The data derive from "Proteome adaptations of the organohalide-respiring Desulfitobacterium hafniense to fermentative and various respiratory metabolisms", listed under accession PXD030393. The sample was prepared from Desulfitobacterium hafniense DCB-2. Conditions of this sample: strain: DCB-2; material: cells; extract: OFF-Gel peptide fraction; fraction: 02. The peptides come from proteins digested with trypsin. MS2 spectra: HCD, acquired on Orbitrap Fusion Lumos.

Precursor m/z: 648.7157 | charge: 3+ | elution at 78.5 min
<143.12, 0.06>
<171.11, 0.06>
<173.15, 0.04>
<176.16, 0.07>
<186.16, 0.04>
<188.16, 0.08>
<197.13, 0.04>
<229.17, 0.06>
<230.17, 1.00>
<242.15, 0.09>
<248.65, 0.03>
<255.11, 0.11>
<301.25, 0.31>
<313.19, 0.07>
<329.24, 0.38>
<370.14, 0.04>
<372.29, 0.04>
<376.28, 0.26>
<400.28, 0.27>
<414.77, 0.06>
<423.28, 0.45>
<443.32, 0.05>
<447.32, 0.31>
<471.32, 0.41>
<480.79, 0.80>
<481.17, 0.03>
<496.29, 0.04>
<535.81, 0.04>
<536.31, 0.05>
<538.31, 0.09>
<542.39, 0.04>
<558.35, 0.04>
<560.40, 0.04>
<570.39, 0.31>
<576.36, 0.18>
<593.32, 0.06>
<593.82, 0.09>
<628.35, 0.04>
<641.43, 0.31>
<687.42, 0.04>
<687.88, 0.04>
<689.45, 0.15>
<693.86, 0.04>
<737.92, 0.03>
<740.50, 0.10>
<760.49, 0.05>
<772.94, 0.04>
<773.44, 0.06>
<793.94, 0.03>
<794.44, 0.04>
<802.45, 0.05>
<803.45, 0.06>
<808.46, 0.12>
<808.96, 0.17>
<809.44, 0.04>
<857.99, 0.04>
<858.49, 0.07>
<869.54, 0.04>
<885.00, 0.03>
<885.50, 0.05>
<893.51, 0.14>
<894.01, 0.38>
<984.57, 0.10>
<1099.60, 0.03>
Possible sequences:
- (+229.16)-VAAVAVEDDRLEAK(+229.16): almost certain
Calculated monoisotopic mass: 1943.1093 Da | Precursor error: +8.2 ppm | Backbone bonds with an ion: 13 of 13 | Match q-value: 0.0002 | Protein's organism: Desulfitobacterium hafniense | Neutral mass: 1943.125 Da
Interpreted peaks: 143.12 int AV-CO, 171.11 int AV, 230.17 cleaved tag, 242.15 int AAV, 301.25 a1, 313.19 int AAVA, 329.24 b1, 372.29 a2, 376.28 y1, 400.28 b2, 414.77 y5-NH3 2+, 423.28 y5 2+, 443.32 a3, 447.32 y2, 471.32 b3, 480.79 y6 2+, 538.31 y7 2+, 542.39 a4, 558.35 y3-H2O, 570.39 b4, 576.36 y3, 593.82 y8-H2O 2+, 628.35 b10 2+, 641.43 b5, 687.88 y10 2+, 689.45 y4, 740.50 b6, 772.94 y12 2+, 773.44 y12 2+ isotope, 808.46 y13 2+, 808.96 y13 2+ isotope, 869.54 b7, 984.57 b8, 1099.60 b9